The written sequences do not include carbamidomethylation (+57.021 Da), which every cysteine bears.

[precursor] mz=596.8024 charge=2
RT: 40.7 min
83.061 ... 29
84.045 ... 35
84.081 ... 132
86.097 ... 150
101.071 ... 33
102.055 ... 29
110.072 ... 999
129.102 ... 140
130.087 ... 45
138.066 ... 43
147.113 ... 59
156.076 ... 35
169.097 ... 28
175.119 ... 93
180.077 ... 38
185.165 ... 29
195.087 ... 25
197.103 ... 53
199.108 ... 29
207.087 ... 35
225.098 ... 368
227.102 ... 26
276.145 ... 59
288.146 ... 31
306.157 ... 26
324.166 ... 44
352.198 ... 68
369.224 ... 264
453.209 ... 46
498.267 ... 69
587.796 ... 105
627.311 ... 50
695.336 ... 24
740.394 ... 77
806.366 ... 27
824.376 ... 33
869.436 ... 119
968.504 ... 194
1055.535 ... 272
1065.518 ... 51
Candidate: HSVELEEPPR
Match probability: 99%
Calculated monoisotopic mass: 1191.5884 Da; Matched intensity: 81%; Cleavages seen: 8 of 9; Observed mass: 1191.590 Da; Cleavage: one end was not made by the enzyme
Labelled peaks: 175.119 y1 +R, 369.224 y3 +PP, 498.267 y4 +E, 627.311 y5 +E, 740.394 y6 +L, 869.436 y7 +E, 968.504 y8 +V, 1055.535 y9 +S, 225.098 b2 +HS, 324.166 b3 +V, 453.209 b4 +E, 695.336 b6 +LE, 824.376 b7 +E, 352.198 y3-NH3, 207.087 b2-H2O, 306.157 b3-H2O, 806.366 b7-H2O, 197.103 a2, 587.796 parent-H2O²⁺, 199.108 EP-CO internal, 227.102 EP internal, 84.045 imm. E-H2O, 86.097 imm. L/I, 102.055 imm. E, 110.072 imm. H

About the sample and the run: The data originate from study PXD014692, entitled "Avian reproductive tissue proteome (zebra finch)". Organism of origin: Taeniopygia guttata. The sample: run type: fraction series; extract: RIPA buffer protein extract, SDS-PAGE in-gel tryptic digest. Proteins were digested with trypsin. Tandem mass spectra were obtained on Q Exactive by means of HCD fragmentation.